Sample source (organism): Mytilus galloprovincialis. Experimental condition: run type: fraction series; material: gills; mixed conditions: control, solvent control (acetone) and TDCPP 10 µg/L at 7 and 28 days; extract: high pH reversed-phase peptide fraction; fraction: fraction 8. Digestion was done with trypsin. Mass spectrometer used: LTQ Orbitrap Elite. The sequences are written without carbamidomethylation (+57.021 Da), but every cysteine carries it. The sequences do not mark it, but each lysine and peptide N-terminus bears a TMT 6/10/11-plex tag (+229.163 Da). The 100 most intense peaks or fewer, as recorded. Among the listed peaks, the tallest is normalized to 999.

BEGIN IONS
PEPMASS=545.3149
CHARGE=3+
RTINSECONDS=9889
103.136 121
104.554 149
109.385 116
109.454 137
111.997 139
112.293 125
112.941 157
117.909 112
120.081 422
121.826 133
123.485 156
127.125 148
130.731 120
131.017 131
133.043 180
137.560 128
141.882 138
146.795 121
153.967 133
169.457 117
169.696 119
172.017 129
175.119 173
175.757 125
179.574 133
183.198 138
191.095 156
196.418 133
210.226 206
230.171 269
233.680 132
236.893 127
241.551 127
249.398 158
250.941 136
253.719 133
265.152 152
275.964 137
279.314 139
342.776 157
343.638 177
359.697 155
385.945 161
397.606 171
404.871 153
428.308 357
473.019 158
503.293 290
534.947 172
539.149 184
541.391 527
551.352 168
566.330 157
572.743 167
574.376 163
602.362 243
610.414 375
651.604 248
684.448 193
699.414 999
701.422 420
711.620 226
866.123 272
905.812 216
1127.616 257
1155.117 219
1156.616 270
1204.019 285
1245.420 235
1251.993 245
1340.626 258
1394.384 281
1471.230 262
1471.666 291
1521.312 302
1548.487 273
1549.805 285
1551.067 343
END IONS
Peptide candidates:
  VVLCFSPVGSALR (confidence 99%)
PTMs: only the fixed ones
Backbone bonds with an ion: 7 of 12
Precursor neutral mass: 1632.923 Da
Stretches of unproven order: V1-V2, F5-S6, G9-L12
Peaks accounted for:
175.119: y1
503.293: y5
602.362: y6
699.414: y7
428.308: b2
541.391: b3
701.422: b4
120.081: Imm-F
133.043: Imm-C(cam)
230.171: whole tag
127.125: reporter